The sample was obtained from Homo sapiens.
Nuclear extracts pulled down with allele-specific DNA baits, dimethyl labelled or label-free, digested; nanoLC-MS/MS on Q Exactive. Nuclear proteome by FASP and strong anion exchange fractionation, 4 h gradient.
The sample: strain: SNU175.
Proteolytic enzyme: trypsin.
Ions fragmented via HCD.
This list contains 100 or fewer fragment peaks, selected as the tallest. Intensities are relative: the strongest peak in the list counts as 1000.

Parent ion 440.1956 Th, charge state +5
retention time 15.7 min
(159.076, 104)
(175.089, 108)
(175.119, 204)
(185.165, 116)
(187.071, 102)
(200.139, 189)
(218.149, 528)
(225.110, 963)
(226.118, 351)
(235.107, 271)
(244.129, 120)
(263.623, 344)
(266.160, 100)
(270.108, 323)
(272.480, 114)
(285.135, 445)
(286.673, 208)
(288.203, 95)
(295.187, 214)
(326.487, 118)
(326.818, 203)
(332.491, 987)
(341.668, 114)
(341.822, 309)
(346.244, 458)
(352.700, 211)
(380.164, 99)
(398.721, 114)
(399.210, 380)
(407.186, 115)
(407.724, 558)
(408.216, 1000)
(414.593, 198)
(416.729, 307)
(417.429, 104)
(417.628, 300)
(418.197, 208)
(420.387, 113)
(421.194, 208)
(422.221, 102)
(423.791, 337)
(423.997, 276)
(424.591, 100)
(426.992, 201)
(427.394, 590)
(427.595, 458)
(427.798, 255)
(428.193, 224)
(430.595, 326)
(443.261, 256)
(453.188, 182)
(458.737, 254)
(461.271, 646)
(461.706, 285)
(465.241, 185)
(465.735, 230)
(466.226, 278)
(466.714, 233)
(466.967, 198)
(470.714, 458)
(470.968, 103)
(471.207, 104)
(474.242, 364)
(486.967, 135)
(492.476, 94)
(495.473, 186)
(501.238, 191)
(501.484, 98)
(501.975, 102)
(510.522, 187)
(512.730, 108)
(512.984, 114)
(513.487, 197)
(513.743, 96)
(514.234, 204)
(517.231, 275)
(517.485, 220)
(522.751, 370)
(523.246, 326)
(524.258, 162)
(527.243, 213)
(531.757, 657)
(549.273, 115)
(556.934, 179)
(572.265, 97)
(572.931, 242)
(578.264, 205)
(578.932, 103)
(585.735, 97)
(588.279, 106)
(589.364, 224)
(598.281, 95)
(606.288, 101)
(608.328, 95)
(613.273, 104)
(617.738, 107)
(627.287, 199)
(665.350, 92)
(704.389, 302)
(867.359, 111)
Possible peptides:
1) MADFHKEEM(ox)DDQDKDKAK: 0.75
2) M(ox)ADFHKEEMDDQDKDKAK: 0.20
Protein: Thyroid hormone receptor-associated protein 3 (THRAP3, Q9Y2W1)
Residues: 422-439
Species: Homo sapiens
Observed mass: 2195.942 Da
Fragment annotation for the leading candidate: a2 175.089, y2-H2O 200.139, y2 218.149, y5-NH3^2 286.673, y5^2 295.187, y3 346.244, y6^2 352.700, y7-H2O^2 407.724, y7-NH3^2 408.216, y7^2 416.729, precursor-CH4SO^5 427.394, precursor-CH4SO^5 isotope 427.595, precursor-CH4SO^5 2nd isotope 427.798, y4-H2O 443.261, y4 461.271, y8-H2O^2 465.241, y8^2 474.242, y9-H2O^2 522.751, y9-NH3^2 523.246, y9^2 531.757, y14^3 578.264, y5 589.364, y15^3 627.287, y6 704.389